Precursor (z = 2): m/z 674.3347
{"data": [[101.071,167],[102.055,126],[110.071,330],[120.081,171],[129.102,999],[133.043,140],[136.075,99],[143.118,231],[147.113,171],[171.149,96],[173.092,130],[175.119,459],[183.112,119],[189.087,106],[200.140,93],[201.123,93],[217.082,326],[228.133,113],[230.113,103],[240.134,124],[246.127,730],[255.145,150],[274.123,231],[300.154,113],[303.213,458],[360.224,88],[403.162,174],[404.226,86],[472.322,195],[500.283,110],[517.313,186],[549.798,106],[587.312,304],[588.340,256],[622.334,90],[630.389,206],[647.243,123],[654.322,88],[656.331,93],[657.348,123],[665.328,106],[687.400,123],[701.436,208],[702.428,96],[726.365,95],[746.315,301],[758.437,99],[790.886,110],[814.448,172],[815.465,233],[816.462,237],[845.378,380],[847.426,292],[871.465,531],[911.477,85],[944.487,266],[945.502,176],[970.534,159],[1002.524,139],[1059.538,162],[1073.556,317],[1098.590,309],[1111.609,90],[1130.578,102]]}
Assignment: C[Carbamidomethyl]LEEN[Deamidated]LGIDKR
Confidence in the match: 90%
Alternative assignments: none close
Chemical formula: C55H94N16O21S; Calculated mass: 1346.6500 Da; Intensity explained: 27%; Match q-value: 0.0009; Organism: Homo sapiens
Assignments: y1+ 175.119 | y2+ 303.213 | y5+ 588.340 | y6+ 701.436 | y7+ 816.462 | y8+ 945.502 | b2+ 274.123 | b3+ 403.162 | b5+ 647.243 | a1+ 133.043 | a2+ 246.127 | parent-H2O++ 665.328 | Imm-E 102.055
Probable co-eluting peptide: TDAGGEDAILQTR, 2+, precursor 673.83. Ions: b2+ 217.082 | y3+ 404.226 | y4+ 517.313 | y9+ 1002.524 | y10+ 1059.538 | y11+ 1130.578

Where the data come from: Sample source (organism): Homo sapiens. Recorded for this sample: material: medulla oblongata; clinical group: normal. Digestion enzyme: trypsin. Peptides were fragmented with HCD and the spectra were recorded on Q Exactive HF.